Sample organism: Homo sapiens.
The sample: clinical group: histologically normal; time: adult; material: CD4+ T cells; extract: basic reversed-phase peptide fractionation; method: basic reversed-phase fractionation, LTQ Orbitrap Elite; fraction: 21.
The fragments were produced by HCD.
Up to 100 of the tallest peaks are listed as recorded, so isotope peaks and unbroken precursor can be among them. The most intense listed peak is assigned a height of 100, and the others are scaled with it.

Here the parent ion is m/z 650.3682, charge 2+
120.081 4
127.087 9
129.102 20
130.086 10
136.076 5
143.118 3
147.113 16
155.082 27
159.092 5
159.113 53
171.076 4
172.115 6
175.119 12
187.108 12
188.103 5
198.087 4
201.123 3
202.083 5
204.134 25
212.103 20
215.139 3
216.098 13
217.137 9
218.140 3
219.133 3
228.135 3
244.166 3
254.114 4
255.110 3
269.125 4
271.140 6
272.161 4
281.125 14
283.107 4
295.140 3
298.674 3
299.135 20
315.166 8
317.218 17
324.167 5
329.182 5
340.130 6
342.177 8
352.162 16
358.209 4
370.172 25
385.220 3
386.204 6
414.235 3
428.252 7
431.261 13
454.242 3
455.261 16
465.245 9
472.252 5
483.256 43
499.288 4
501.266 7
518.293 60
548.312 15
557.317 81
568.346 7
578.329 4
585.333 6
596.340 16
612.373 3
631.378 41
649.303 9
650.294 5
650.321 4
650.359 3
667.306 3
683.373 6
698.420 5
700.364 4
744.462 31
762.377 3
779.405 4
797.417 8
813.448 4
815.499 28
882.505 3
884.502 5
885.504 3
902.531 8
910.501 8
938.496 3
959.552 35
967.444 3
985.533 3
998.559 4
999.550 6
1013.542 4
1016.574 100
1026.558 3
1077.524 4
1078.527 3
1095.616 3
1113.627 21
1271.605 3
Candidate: SVPGGSALISNLGK, high, 99%
Mods: none; Precursor mass error: +1.9 ppm; Share of listed intensity explained: 71%; Protein: Host cell factor 1 (HCFC1, P51610); Residues: 669-682; Taxon: Homo sapiens; Measured neutral mass: 1298.722 Da; Stretches of unproven order: S1-V2
Fragment matches:
127.087,internal PG-28
129.102,y1-18
130.086,y1-17
147.113,y1
155.082,internal PG
159.113,a2
187.108,b2
198.087,internal GSA-18
201.123,internal IS
202.083,internal SN
204.134,y2
212.103,internal PGG
216.098,internal GSA
228.135,internal NL
272.161,internal SAL
299.135,internal PGGS
315.166,internal ISN
317.218,y3
329.182,internal GSAL
370.172,internal PGGSA
414.235,y4-17
428.252,internal LISN
431.261,y4
483.256,internal PGGSAL
501.266,y5-17
518.293,y5
548.312,y12-18^2
557.317,y12^2
631.378,y6
744.462,y7
815.499,y8
902.531,y9
959.552,y10
998.559,y11-18
999.550,y11-17
1016.574,y11
1095.616,y12-18
1113.627,y12